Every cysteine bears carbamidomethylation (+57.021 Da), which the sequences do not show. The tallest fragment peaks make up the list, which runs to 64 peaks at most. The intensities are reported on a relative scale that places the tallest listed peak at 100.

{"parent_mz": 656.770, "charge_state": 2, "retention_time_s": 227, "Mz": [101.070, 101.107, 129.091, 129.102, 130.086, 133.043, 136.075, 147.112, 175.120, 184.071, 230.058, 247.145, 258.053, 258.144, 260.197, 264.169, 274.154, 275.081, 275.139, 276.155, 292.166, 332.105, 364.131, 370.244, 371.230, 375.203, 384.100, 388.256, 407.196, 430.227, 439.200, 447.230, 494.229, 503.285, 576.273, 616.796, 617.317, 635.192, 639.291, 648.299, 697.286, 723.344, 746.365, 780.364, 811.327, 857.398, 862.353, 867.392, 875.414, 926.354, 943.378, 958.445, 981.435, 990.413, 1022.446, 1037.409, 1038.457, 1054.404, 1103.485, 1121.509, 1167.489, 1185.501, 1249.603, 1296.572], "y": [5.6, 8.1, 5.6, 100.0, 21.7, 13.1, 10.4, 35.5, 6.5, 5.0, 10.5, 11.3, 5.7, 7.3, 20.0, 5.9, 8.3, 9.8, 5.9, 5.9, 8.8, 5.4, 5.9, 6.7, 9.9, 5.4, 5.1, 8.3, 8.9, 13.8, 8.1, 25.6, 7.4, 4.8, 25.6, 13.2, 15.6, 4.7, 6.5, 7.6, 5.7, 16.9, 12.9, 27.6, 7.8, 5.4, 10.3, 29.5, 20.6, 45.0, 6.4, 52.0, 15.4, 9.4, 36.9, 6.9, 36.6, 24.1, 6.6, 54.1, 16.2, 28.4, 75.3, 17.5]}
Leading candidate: CNGNSGFEGQSR, 0.99
Mods: only the fixed ones | Formula: C50H77N19O21S | Monoisotopic mass: 1311.5262 Da | Intensity explained: 21% | Bonds covered: 8 of 11 | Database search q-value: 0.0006 | Neutral mass: 1311.525 Da | Order not fixed by the main ion series: C1-N2, G9-S11
Identified fragments: y10 (1038.457); y8 (867.392); y7 (780.364); y5 (576.273); y4 (447.230); y6 (723.344); y9 (981.435); a1 (133.043); b2 (275.081); y1 (175.120); b2-17 (258.053); imm. Q (101.070); b3 (332.105)
Apparently also in the isolation window: KYM[Oxidation]EENDQLK (2+, m/z 657.31): y1 (147.112); y2 (260.197); b2 (292.166); y3 (388.256); b3 (439.200); y4 (503.285); b5 (697.286); y6 (746.365); b6 (811.327); y7 (875.414); b7 (926.354); y8 (1022.446); y9 (1185.501)

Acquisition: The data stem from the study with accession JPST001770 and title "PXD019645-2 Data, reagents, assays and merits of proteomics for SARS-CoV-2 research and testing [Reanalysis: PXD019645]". Protease for the digest: trypsin. Acquired on Orbitrap Fusion Lumos.